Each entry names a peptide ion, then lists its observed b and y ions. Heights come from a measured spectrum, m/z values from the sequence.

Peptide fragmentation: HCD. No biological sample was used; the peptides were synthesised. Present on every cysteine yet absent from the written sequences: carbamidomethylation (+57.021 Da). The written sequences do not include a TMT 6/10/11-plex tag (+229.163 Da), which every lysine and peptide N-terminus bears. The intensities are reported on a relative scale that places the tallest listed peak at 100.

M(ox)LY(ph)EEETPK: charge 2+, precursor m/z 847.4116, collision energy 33
#1 376.276[13] "y1"
#2 377.206[25] "b1"
#3 473.328[100] "y2"
#4 490.290[7] "b2"
#5 574.376[26] "y3"
#6 703.419[14] "y4"
#7 733.319[4] "b3"
#8 832.461[12] "y5"
#9 862.362[6] "b4"
#10 961.504[10] "y6"
#11 991.405[5] "b5"
#12 1120.447[9] "b6"
#13 1204.534[10] "y7"
#14 1221.495[8] "b7"
#15 1317.618[12] "y8"

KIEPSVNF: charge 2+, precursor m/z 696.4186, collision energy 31
#1 166.086[5] "y1"
#2 280.129[13] "y2"
#3 379.198[1] "y3"
#4 463.807[12] "b4++"
#5 507.323[71] "b5++"
#6 556.858[60] "b6++"
#7 563.282[14] "y5"
#8 587.428[20] "b1"
#9 613.879[100] "b7++"
#10 692.325[2] "y6"
#11 700.512[12] "b2"
#12 829.555[42] "b3"
#13 926.608[2] "b4"
#14 1013.640[23] "b5"
#15 1112.708[19] "b6"
#16 1226.751[4] "b7"

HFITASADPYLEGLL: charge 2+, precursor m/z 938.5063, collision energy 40
#1 132.102[6] "y1"
#2 245.186[3] "y2"
#3 302.207[2] "y3"
#4 367.229[72] "b1"
#5 514.298[93] "b2"
#6 536.785[61] "b8++"
#7 585.311[8] "b9++"
#8 627.382[71] "b3"
#9 728.429[39] "b4"
#10 799.466[32] "b5"
#11 886.498[20] "b6"
#12 957.536[16] "b7"
#13 1072.562[100] "b8"
#14 1332.679[4] "b10"

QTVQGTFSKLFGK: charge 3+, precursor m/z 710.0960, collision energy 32
#1 120.081[5] "F immonium"
#2 358.229[49] "b1"
#3 376.276[18] "y1"
#4 433.297[31] "y2"
#5 459.276[30] "b2"
#6 525.857[16] "y5++"
#7 558.345[25] "b3"
#8 569.373[20] "y6++"
#9 580.366[46] "y3"
#10 642.908[18] "y7++"
#11 686.403[26] "b4"
#12 693.450[38] "y4"
#13 718.419[52] "b9++"
#14 721.942[38] "y9++"
#15 743.425[8] "b5"
#16 774.961[48] "b10++"
#17 785.971[57] "y10++"
#18 835.506[34] "y11++"
#19 844.473[8] "b6"
#20 848.495[33] "b11++"
#21 877.006[15] "b12++"
#22 886.030[100] "y12++"
#23 991.541[8] "b7"
#24 1050.708[3] "y5"
#25 1078.573[8] "b8"
#26 1137.740[5] "y6"
#27 1284.808[7] "y7"

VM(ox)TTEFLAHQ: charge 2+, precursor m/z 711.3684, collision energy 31
#1 147.076[16] "y1"
#2 284.135[100] "y2"
#3 329.239[10] "b1"
#4 355.172[25] "y3"
#5 468.257[5] "y4"
#6 476.274[3] "b2"
#7 577.322[2] "b3"
#8 615.325[9] "y5"
#9 638.334[17] "b9++"
#10 678.369[3] "b4"
#11 807.412[16] "b5"
#12 954.480[21] "b6"
#13 1067.564[21] "b7"
#14 1138.602[43] "b8"

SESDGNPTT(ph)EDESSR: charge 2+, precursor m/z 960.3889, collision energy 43
#1 175.119[39] "y1"
#2 262.151[14] "y2"
#3 317.202[38] "b1"
#4 349.183[40] "y3"
#5 446.245[43] "b2"
#6 478.226[100] "y4"
#7 533.277[17] "b3"
#8 593.253[27] "y5"
#9 648.304[74] "b4"
#10 705.325[21] "b5"
#11 722.295[13] "y6"
#12 819.368[83] "b6"

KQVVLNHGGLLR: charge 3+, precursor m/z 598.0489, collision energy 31
#1 175.119[90] "y1"
#2 288.203[11] "y2"
#3 294.218[27] "b1++"
#4 326.698[19] "y6++"
#5 358.247[36] "b2++"
#6 383.720[11] "y7++"
#7 407.781[89] "b3++"
#8 440.262[10] "y8++"
#9 457.315[100] "b4++"
#10 513.857[69] "b5++"
#11 515.330[60] "y5"
#12 570.879[66] "b6++"
#13 639.408[26] "b7++"
#14 652.389[40] "y6"
#15 667.919[25] "b8++"
#16 696.430[21] "b9++"
#17 752.972[28] "b10++"
#18 766.432[38] "y7"
#19 809.514[44] "b11++"
#20 879.516[43] "y8"
#21 978.584[25] "y9"

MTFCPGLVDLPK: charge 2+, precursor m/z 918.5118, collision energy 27
#1 361.211[25] "b1"
#2 376.276[16] "y1"
#3 462.258[17] "b2"
#4 473.328[100] "y2"
#5 534.337[4] "y8++"
#6 586.413[94] "y3"
#7 609.327[19] "b3"
#8 614.352[3] "y9++"
#9 701.440[20] "y4"
#10 769.357[47] "b4"
#11 800.508[11] "y5"
#12 913.592[3] "y6"
#13 923.432[6] "b6"
#14 970.613[5] "y7"
#15 1036.516[9] "b7"
#16 1067.666[28] "y8"
#17 1135.584[7] "b8"
#18 1227.697[5] "y9"
#19 1250.611[34] "b9"
#20 1363.695[11] "b10"
#21 1374.765[3] "y10"
#22 1475.813[4] "y11"

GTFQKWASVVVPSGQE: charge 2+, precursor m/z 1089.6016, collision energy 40
#1 276.119[3] "y2"
#2 287.192[3] "b1"
#3 333.140[3] "y3"
#4 388.239[5] "b2"
#5 420.173[2] "y4"
#6 517.225[19] "y5"
#7 535.308[5] "b3"
#8 616.294[2] "y6"
#9 663.366[8] "b4"
#10 682.890[100] "b8++"
#11 732.424[40] "b9++"
#12 781.958[19] "b10++"
#13 831.493[2] "b11++"
#14 1020.624[9] "b5"
#15 1206.703[5] "b6"
#16 1277.741[5] "b7"
#17 1364.773[7] "b8"
#18 1463.841[2] "b9"
#19 1562.910[1] "b10"

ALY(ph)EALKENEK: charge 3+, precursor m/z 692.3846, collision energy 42
#1 301.207[100] "b1"
#2 376.276[67] "y1"
#3 414.291[51] "b2"
#4 505.318[22] "y2"
#5 553.335[24] "y5++"
#6 609.877[15] "y6++"
#7 619.361[41] "y3"
#8 645.395[22] "y7++"
#9 657.321[21] "b3"
#10 664.375[14] "b7++"
#11 709.916[9] "y8++"
#12 728.896[6] "b8++"
#13 748.404[43] "y4"
#14 785.918[4] "b9++"
#15 786.364[32] "b4"
#16 831.431[5] "y9++"
#17 850.439[5] "b10++"
#18 857.401[28] "b5"
#19 887.973[10] "y10++"
#20 970.485[17] "b6"
#21 1105.662[7] "y5"
#22 1218.746[3] "y6"
#23 1289.783[3] "y7"